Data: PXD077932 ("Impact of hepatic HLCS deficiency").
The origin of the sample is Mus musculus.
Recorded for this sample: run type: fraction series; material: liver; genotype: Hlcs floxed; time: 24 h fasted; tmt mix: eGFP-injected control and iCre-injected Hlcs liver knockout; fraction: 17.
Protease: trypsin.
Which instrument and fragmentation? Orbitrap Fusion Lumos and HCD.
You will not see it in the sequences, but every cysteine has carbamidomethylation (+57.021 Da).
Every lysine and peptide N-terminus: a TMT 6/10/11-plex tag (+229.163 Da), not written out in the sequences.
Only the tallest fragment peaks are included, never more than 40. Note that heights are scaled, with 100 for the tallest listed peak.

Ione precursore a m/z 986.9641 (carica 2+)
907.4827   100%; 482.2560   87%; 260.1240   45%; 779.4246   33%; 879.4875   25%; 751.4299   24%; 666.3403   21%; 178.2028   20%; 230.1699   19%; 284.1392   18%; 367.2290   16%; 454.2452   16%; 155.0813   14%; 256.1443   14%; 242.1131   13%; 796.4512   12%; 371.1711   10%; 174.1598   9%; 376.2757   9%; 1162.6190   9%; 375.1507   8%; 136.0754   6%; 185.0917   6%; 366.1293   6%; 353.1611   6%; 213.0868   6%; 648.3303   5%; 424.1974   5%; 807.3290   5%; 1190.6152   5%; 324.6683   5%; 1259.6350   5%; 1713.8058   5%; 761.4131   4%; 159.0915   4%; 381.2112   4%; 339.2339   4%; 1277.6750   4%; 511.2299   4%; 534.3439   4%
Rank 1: HDPSLQPWSASYDPGS (99%)
Modified residues: only the fixed ones | Share of listed intensity explained: 84% | Bonds covered: 8 of 15 | Protein match: Carbonic anhydrase 3 (Ca3, P16015) | Protein's organism: Mus musculus | Cleavage: one end was not made by the enzyme | Stretches of unproven order: P3-S4, P7-W8, S9-Y12, P14-S16
Interpreted peaks: 136.0754 Imm-Y; 155.0813 internal PG; 159.0915 Imm-W; 185.0917 internal PS; 213.0868 internal DP; 230.1699 intact tag; 242.1131 y3-H2O; 256.1443 internal PW-CO; 260.1240 y3; 284.1392 internal PW; 339.2339 a1; 353.1611 internal PWS-H2O; 366.1293 internal SYD; 367.2290 b1; 371.1711 internal PWS; 375.1507 y4; 482.2560 b2; 648.3303 b4-H2O; 666.3403 b4; 751.4299 a5; 761.4131 b5-H2O; 779.4246 b5; 879.4875 a6; 907.4827 b6; 1162.6190 a8; 1190.6152 b8; 1259.6350 b9-H2O; 1713.8058 b13